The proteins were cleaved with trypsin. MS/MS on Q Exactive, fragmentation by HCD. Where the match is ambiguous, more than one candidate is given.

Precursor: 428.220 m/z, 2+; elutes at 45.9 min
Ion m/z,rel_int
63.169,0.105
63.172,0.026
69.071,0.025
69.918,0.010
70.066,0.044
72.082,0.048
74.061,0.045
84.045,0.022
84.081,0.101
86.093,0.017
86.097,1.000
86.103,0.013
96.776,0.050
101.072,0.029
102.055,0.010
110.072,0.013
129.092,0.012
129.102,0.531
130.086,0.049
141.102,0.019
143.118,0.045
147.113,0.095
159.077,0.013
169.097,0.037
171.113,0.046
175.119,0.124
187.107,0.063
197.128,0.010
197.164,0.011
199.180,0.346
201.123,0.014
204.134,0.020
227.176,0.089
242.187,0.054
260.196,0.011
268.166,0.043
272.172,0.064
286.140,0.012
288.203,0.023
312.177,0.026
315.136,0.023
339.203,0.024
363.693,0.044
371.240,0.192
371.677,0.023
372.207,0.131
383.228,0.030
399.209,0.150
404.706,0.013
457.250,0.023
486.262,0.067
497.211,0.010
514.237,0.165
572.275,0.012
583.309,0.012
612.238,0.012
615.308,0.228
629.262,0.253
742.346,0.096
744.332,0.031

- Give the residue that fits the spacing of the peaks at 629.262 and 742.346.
  With a residue mass of 113.084, leucine or isoleucine (L/I) matches the gap of 113.084.

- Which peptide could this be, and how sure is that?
  ILDN[+0.9840]SHR (prob. 99%)

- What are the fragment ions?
  imm(L/I) = 86.097; imm(H) = 110.072; y1 = 175.119; a2 = 199.180; b2 = 227.176; y2 = 312.177; y5^2 = 315.136; y6^2 = 371.677; y3 = 399.209; y4-17 = 497.211; y4 = 514.237; y5-17 = 612.238; y5 = 629.262; y6 = 742.346

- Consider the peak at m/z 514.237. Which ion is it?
  The signal at m/z 514.237 corresponds to y4, namely the last 4 residues (NSHR), charge 1+.

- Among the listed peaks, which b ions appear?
  b2.